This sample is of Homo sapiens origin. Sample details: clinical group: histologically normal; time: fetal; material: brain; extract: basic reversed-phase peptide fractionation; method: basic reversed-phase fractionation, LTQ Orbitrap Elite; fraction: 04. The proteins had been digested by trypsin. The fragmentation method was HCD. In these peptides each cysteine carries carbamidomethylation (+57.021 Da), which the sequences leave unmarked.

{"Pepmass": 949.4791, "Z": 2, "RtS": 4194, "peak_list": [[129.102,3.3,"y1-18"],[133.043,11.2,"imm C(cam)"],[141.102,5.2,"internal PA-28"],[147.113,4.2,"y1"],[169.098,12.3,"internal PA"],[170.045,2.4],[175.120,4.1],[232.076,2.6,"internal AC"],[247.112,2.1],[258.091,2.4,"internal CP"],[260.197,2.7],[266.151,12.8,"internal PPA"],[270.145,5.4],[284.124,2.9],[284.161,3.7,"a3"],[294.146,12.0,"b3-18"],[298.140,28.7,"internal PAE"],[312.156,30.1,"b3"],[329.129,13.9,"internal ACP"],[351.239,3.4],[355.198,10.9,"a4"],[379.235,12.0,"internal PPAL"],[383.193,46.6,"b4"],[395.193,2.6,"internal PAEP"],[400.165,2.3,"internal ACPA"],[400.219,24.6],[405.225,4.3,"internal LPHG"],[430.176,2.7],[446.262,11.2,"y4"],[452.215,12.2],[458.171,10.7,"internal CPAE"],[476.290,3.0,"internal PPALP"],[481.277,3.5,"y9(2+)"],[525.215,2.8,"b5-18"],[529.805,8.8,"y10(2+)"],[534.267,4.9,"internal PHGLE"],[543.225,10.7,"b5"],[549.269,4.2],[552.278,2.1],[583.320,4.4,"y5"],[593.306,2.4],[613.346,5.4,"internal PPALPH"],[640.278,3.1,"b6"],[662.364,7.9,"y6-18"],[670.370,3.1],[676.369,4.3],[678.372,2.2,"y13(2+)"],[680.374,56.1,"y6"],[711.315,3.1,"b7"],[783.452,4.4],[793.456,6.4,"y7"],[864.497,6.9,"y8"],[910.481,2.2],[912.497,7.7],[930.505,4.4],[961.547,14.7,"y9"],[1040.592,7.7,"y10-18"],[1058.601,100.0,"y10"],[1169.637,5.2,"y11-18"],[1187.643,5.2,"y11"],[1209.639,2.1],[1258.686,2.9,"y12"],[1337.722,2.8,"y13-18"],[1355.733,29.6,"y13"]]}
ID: (-17.03)-QSLACPAEPPALPHGLEK
Confidence: almost certain, 99%
Modified residues: cyclisation to pyroglutamate on the N-terminus | Calculated monoisotopic mass: 1896.9404 Da | From protein: Protein Shroom2 (SHROOM2, Q13796) | Measured neutral mass: 1896.944 Da